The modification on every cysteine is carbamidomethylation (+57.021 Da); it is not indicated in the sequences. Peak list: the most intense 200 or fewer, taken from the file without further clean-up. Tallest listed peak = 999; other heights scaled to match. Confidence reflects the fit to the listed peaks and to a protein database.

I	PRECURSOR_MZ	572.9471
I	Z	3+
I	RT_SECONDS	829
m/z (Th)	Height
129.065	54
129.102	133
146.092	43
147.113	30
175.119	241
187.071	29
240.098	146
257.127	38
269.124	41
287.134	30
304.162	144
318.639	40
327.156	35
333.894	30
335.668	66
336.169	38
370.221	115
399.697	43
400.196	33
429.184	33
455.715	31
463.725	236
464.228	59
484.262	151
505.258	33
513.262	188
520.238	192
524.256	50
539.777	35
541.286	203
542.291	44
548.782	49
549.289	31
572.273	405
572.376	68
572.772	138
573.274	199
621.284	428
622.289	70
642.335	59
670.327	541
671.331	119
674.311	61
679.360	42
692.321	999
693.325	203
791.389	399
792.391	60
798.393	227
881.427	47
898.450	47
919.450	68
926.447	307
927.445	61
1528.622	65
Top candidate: RVNNGEQQVATSEER
Est. probability: 99%
Mods: none
Molecular formula: C67H113N25O28
Calculated mass: 1715.8187 Da
Bond coverage: 11 of 14
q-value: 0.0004
Protein: Uncharacterized protein DDB_G0288133 (DDB_G0288133, Q54JD4)
Protein's organism: Dictyostelium discoideum
Peak assignments: y1 (175.119), GE internal (187.071), QQ internal (257.127), y2-NH3 (287.134), y2 (304.162), b6-NH3^2 (327.156), b6^2 (335.668), b6^2 isotope (336.169), b3 (370.221), b7^2 (399.697), b7^2 isotope (400.196), b8^2 (463.725), b8^2 isotope (464.228), b4 (484.262), b9^2 (513.262), y4 (520.238), y9^2 (524.256), b10-H2O^2 (539.777), b5 (541.286), b5 isotope (542.291), b10^2 (548.782), b10^2 isotope (549.289), y5 (621.284), y5 isotope (622.289), a6 (642.335), b6 (670.327), b6 isotope (671.331), y12^2 (674.311), y6 (692.321), y6 isotope (693.325), y7 (791.389), y7 isotope (792.391), b7 (798.393), a8 (898.450), y8 (919.450), b8 (926.447), b8 isotope (927.445)

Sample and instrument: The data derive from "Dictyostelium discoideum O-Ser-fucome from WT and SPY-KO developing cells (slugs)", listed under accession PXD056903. Derived from Dictyostelium discoideum. Experimental condition: strain: AX3; genotype: wild type; treatment: immunoprecipitation with anti-O-Ser-fucose antibody; extract: anti-FOS immunoprecipitate. Proteins were cut into peptides with trypsin. Precursors were fragmented using HCD; instrument: Q Exactive Plus.